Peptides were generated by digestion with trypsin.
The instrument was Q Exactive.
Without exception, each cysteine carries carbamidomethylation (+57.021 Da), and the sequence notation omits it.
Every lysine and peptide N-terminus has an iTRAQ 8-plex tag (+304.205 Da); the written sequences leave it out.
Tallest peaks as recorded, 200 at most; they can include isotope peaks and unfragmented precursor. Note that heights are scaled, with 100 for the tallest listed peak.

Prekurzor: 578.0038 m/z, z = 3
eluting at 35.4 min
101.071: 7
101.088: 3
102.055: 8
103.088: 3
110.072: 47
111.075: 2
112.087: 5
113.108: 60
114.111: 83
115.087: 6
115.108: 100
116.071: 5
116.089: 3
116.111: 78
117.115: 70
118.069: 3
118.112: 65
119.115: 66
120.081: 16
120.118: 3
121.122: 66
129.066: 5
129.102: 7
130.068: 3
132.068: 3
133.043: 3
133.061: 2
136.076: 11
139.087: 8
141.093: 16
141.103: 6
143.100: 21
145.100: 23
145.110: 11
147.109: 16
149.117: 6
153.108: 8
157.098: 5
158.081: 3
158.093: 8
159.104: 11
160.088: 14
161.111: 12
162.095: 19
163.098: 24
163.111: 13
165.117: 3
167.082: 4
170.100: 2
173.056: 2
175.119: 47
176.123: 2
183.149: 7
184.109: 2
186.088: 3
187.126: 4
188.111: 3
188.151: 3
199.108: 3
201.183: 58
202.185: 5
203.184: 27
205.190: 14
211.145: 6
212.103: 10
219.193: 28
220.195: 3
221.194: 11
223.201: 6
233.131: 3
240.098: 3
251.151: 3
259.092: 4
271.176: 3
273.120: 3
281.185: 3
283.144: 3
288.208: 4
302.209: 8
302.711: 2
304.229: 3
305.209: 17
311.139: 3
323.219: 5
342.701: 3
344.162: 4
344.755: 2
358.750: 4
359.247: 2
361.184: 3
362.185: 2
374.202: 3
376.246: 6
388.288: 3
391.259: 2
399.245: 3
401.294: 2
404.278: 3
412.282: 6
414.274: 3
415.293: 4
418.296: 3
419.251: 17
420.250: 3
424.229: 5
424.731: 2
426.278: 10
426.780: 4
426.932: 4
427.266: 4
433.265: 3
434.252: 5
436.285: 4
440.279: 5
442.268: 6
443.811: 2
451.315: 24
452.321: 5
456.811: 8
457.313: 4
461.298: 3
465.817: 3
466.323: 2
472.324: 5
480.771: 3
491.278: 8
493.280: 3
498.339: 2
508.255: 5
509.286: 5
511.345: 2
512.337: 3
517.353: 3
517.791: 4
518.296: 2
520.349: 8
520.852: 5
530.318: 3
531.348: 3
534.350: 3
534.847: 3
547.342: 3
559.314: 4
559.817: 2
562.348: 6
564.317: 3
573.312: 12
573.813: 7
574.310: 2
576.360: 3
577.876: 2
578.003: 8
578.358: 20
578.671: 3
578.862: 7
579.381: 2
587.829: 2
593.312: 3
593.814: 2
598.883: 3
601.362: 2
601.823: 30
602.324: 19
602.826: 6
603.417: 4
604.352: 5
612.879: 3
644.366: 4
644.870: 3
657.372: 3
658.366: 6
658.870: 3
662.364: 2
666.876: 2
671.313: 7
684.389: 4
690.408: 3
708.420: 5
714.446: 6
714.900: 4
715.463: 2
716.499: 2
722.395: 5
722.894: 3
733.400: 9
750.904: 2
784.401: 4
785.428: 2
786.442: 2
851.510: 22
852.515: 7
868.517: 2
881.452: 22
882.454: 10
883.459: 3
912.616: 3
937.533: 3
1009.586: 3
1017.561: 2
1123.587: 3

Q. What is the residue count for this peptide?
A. Number of residues: 9.

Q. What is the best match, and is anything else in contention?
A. NKPLYFADR (confidence 99%)

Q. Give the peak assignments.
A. 115.108 (reporter ion); 114.111 (reporter ion); 116.111 (reporter ion); 117.115 (reporter ion); 119.115 (reporter ion); 121.122 (reporter ion); 118.112 (reporter ion); 113.108 (reporter ion); 175.119 (y1); 881.452 (y7); 419.251 (b1); 305.209 (whole tag); 136.076 (Imm-Y); 882.454 (y7 M+1); 426.278 (b2++); 578.003 (p+++); 158.093 (y1-NH3); 671.313 (y5); 508.255 (y4); 112.087 (Imm-R-NH3); 344.162 (y3-NH3); 426.780 (b2++ M+1); 784.401 (y6); 531.348 (b4++); 612.879 (b5++); 657.372 (y8++); 120.118 (reporter ion); 883.459 (y7 M+2); 273.120 (y2-NH3); 361.184 (y3); 176.123 (y1 M+1); 391.259 (a1)

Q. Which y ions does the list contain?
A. y1, y3, y4, y5, y6, y7 and y8.

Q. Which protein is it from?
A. Annexin A2 (ANXA2, P07355), residues 265 to 273.

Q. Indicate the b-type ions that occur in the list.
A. b1, b2, b4 and b5.